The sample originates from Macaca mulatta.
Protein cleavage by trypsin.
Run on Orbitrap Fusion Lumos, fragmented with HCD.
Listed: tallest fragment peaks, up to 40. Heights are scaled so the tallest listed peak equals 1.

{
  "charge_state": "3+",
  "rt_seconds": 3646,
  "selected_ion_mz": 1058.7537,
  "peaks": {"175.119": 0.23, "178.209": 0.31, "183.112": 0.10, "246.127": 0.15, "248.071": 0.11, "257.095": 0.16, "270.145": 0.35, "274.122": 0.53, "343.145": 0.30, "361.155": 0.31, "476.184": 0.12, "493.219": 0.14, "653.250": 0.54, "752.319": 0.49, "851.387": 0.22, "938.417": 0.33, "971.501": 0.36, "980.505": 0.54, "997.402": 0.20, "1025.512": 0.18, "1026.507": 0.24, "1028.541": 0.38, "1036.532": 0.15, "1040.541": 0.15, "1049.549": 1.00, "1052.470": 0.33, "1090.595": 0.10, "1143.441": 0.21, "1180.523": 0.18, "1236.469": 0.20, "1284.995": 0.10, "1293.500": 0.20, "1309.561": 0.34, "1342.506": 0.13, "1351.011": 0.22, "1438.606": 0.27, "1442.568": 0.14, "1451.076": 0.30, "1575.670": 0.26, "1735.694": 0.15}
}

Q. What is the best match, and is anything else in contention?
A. LC(+57.02)SLDNGEC(+57.02)DQFC(+57.02)HEEQNSVVC(+57.02)SC(+57.02)AR (confidence 0.99)

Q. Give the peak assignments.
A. 175.119 is y1, 493.219 is y4, 653.250 is y5, 752.319 is y6, 851.387 is y7, 938.417 is y8, 1052.470 is y9, 1180.523 is y10, 1309.561 is y11, 1438.606 is y12, 1575.670 is y13, 1735.694 is y14, 1143.441 is y18 2+, 1236.469 is y20 2+, 1293.500 is y21 2+, 1351.011 is y22 2+, 1451.076 is y24 2+, 274.122 is b2, 361.155 is b3, 997.402 is y16-NH3 2+, 1284.995 is y21-NH3 2+, 1342.506 is y22-NH3 2+, 1442.568 is y24-NH3 2+, 343.145 is b3-H2O, 246.127 is a2, 248.071 is int. C(+57.02)S, 476.184 is int. C(+57.02)SLD

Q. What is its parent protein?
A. Coagulation factor X (F10, F7HM21), residues 128 to 153 (other genes whose proteins hold it: 2).

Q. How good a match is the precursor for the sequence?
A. Calculated m/z: 1058.7528; error: +0.9 ppm.

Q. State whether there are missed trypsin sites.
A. Count: 0.

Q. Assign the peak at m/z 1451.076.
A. m/z 1451.076 is due to y24 2+, that is, the last 24 residues (SLDNGECDQFCHEEQNSVVCSCAR), charge 2+.